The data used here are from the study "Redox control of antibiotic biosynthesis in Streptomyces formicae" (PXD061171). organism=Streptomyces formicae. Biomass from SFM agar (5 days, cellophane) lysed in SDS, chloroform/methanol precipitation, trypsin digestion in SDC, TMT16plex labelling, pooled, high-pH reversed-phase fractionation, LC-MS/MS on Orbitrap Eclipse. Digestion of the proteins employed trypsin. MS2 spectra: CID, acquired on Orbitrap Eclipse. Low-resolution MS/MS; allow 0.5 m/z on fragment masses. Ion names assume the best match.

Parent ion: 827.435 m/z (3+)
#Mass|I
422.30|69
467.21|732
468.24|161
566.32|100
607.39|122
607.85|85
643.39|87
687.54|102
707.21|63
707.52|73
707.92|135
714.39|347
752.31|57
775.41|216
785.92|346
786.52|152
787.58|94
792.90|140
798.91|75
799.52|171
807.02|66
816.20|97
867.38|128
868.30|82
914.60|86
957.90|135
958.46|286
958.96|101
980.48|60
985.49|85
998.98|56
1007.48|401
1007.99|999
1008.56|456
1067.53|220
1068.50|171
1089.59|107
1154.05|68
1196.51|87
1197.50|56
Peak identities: 467.21 y3 +YER, 566.32 y4 +V, 752.31 y6 +DA, 867.38 y7 +D, 980.48 y8 +L, 1067.53 y9 +S, 1196.51 y10 +E, 687.54 b4, 786.52 b5 +V, 422.30 b6^2 +G, 914.60 b7 +A, 607.39 b11^2, 707.52 b13^2 +AE, 958.46 b18^2, 1007.99 b19^2 +V, 468.24 y3 iso1, 787.58 b5 iso1, 868.30 y7 iso1, 1068.50 y9 iso1, 1197.50 y10 iso1
Peptide candidates:
1) [TMTpro]-GILVVGAAGNGAESLDDAVYER | 99%
Calculated monoisotopic mass: 2479.2879 Da; Protein's organism: Streptomyces formicae; Measured neutral mass: 2479.283 Da